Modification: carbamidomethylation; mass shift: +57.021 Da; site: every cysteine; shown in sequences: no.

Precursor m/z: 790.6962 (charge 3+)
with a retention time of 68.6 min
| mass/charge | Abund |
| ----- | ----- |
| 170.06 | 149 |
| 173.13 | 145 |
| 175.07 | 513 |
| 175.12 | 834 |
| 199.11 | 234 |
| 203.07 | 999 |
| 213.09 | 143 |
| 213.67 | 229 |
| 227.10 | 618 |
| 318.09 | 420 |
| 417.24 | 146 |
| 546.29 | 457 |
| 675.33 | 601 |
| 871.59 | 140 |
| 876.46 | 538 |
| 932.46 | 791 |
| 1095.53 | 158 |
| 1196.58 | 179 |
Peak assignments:
  175.12 y1 +R
  546.29 y4 +ELE
  675.33 y5 +E
  932.46 y8 +GSL
  1095.53 y9 +Y
  1196.58 y10 +T
  203.07 b2 +SD
  318.09 b3 +D
  175.07 a2
  199.11 int(PE-CO)
  213.09 int(DP)
  227.10 int(PE)
Call: SDDPEYPRVDTYGSLEELER
Posterior probability: 90%
Could also be: none
Mass error: +0.4 ppm; Explained intensity: 82%; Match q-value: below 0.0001; Measured neutral mass: 2369.067 Da; Residues the ladder does not order: S1-D2, P4-D10, G13-L15, E17-E19

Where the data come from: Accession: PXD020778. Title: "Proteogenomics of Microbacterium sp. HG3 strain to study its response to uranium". The biological material was derived from Microbacterium sp. Sample conditions: strain: HG3. Protease used: trypsin. MS used: Q Exactive HF.